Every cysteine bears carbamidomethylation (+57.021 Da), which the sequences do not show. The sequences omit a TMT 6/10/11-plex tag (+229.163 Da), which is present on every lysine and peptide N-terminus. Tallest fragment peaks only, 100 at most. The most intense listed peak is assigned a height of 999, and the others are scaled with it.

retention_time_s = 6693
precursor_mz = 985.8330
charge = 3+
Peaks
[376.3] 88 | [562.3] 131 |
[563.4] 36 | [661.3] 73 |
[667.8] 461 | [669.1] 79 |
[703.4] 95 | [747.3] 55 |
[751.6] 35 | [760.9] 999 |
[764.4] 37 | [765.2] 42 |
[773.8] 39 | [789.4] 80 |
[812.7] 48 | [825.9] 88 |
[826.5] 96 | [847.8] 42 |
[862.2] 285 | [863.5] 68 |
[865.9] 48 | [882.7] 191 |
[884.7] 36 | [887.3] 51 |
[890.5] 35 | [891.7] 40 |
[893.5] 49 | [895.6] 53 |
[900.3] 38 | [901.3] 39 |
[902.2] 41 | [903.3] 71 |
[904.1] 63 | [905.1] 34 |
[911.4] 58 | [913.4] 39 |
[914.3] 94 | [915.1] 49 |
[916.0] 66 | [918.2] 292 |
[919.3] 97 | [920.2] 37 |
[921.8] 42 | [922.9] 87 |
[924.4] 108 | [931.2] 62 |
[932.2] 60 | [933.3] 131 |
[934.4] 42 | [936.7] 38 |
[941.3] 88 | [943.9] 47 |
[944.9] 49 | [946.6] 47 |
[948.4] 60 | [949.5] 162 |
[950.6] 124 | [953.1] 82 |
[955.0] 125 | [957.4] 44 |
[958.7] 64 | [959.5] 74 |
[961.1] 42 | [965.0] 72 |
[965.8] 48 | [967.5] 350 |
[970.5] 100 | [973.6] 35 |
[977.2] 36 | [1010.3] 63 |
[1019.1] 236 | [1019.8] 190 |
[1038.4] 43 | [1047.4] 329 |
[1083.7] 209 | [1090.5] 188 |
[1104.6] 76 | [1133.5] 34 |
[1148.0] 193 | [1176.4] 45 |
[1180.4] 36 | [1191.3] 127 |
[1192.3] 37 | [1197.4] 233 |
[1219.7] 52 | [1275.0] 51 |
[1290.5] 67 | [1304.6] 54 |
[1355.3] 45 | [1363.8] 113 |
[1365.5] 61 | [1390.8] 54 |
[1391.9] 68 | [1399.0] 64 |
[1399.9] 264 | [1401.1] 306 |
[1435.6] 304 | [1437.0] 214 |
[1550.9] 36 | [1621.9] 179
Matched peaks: {"b9(2+)": 760.9, "b7(2+)": 667.8, "y14(2+)": 1047.4, "y10": 1435.6, "y5": 918.2, "b5": 862.2, "b17(2+)": 1197.4, "b15(2+)": 1083.7, "b16(2+)": 1148.0, "b11(2+)": 882.7, "b14(2+)": 1019.8, "y7": 1090.5, "y12": 1621.9, "b12(2+)": 933.3, "y2": 562.3, "y8": 1191.3, "b12-H2O(2+)": 924.4, "y5 13C": 919.3, "b10(2+)": 826.5, "b8(2+)": 703.4, "y1": 376.3, "b13-H2O(2+)": 953.1, "y4": 789.4, "y3": 661.3, "b18(2+)": 1290.5, "b4": 747.3, "y9": 1304.6, "y8 13C": 1192.3, "y2 13C": 563.4}
Interpretation: CQTQDKDADMLTGDEQVWK
Probability: 99%
Mods: only the fixed ones; Molecular formula: C117[13C]12H206N29[15N]3O42S2; Bonds covered: 13 of 18; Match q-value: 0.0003; Protein: Histone-lysine N-methyltransferase SMYD3 (SMYD3, Q9H7B4); Organism: Homo sapiens; Measured neutral mass: 2954.477 Da; Order taken from the database: C1-Q4, K6-D7, G13-D14

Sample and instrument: Material from Homo sapiens was analysed. Conditions of this sample: run type: fraction series; material: hiPSC-derived pancreatic endocrine cells and adult pancreatic islets (mixed in TMT pool); extract: basic pH reversed-phase peptide fraction. Digested with trypsin. The instrument was Orbitrap Fusion, and the fragmentation method was CID. The fragment scans are low resolution (about ±0.5 m/z).